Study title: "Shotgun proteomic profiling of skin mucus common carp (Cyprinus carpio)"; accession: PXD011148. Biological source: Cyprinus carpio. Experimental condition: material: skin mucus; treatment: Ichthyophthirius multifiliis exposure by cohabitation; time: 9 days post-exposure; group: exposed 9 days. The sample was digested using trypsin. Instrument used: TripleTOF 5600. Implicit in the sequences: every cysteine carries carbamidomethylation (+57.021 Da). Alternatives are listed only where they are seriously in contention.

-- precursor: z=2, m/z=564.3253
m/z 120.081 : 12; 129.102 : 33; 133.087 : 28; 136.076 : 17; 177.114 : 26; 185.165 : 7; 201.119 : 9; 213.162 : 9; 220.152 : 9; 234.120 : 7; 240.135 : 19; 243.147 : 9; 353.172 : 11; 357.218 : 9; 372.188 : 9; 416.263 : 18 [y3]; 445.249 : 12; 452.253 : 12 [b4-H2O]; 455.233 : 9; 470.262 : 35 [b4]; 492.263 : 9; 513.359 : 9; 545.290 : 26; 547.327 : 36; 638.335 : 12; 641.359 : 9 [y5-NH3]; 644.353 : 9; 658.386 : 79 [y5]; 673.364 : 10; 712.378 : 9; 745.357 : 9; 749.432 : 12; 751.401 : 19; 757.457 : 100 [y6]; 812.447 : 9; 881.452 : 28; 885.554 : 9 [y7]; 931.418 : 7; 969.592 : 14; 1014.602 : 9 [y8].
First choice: [+42.0106]-AEKVLEQLR [almost certain, 99%]
Modifications: acetylation on the N-terminus
Formula: C49H86N14O16
Matched intensity: 37%
Backbone bonds with an ion: 5 of 8
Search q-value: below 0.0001
Order taken from the database: L5-E6, Q7-R9